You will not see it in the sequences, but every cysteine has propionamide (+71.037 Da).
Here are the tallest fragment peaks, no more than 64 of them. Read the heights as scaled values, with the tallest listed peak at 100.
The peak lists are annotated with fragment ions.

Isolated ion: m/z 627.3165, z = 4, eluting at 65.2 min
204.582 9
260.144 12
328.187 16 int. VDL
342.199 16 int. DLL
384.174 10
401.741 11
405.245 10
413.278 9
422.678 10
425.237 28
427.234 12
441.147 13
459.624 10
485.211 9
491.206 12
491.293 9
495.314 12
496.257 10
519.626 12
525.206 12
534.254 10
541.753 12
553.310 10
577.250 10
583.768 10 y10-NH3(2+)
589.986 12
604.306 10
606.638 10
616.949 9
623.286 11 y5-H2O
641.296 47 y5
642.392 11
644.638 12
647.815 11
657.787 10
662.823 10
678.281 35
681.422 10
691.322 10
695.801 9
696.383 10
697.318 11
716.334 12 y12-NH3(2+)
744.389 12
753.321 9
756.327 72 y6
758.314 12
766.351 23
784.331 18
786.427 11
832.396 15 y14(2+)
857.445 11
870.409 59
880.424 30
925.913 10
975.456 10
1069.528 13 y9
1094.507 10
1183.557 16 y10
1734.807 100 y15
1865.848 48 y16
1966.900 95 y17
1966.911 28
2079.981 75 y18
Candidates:
#1 VVDLLTMASQHQNTVLDAEHER: strong, 90%
Modifications: none | Monoisotopic mass: 2505.2282 Da | Cleavages seen: 9 of 21 | Protein match: E3 ubiquitin-protein ligase UBR3 (UBR3, Q6ZT12) | Location: 738-759 | Protein's organism: Homo sapiens | Order not shown by the fragments: V1-L4, S9-Q12, T14-L16, A18-R22

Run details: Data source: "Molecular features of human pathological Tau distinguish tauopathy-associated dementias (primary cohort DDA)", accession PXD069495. Sample source (organism): Homo sapiens. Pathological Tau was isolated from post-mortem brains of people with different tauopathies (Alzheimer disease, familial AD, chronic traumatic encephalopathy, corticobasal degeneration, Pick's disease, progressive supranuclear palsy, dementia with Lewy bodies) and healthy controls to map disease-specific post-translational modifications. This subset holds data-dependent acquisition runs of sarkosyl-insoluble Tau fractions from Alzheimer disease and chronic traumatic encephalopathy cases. Sample conditions: material: cerebral cortex; clinical group: chronic traumatic encephalopathy; extract: sarkosyl-insoluble fraction. The protease used was trypsin. These spectra were measured on timsTOF Pro.